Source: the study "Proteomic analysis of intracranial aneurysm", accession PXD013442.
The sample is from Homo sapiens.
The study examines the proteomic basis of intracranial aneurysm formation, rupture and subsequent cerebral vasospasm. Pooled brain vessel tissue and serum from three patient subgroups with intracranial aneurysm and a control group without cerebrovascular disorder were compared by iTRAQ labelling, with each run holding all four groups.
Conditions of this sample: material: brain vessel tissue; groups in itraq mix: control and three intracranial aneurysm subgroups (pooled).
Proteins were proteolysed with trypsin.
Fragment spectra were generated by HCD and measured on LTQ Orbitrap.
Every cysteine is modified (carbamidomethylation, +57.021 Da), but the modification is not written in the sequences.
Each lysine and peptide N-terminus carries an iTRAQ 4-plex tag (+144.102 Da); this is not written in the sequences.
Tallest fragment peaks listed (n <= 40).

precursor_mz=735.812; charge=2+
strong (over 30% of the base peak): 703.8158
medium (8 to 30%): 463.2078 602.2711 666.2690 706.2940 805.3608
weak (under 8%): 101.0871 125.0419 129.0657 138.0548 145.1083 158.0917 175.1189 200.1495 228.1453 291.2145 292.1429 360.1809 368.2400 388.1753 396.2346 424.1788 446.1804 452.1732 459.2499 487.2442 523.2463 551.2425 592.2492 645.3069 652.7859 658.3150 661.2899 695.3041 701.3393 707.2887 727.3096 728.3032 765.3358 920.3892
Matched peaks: y1 175.1189 | y3 463.2078 | y4 592.2492 | y5 706.2940 | y6 805.3608 | y7 920.3892 | b1 292.1429 | b2 452.1732 | b3 551.2425 | b4 666.2690 | b5 765.3358 | y1-NH3 158.0917 | y3-NH3 446.1804 | b2-CH4SO 388.1753 | b3-CH4SO 487.2442 | b4-CH4SO 602.2711 | b5-CH4SO 701.3393 | a2 424.1788 | a3 523.2463 | prec-CH4SO²⁺ 703.8158 | prec-NH3²⁺ 727.3096 | tag ion 145.1083
Likeliest peptide: M[Oxidation]CVDVNECQR
Match confidence: 99%
Modified residues: oxidation on M1
Elemental formula: C53[13C]3H95N18[15N]O21S3
Intensity explained: 80%
Order taken from the database: C8-Q9